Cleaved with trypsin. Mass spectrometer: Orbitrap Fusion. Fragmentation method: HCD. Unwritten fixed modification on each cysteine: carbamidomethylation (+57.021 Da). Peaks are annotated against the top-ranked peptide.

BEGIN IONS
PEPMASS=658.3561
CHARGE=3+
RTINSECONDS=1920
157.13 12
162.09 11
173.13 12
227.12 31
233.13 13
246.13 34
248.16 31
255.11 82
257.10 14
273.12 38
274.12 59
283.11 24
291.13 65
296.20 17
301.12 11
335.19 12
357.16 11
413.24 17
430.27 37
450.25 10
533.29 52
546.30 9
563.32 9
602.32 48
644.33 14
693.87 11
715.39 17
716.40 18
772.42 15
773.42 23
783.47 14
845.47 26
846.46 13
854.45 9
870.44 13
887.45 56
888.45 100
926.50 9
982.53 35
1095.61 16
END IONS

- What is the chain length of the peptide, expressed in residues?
  17 residues long.

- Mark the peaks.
  246.13: a2
248.16: y2
274.12: b2
335.19: y3
450.25: QLHA internal
533.29: y5
644.33: y6-NH3
693.87: y12 2+
845.47: y8
854.45: b15-H2O 2+
982.53: y9
1095.61: y10

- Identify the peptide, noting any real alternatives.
  LCLTVYQLHALQPTSTK (99%)

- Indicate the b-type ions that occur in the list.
  b2.

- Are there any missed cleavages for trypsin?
  The peptide contains none.

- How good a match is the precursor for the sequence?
  The theoretical m/z is 658.3557, which gives an error of +0.7 ppm.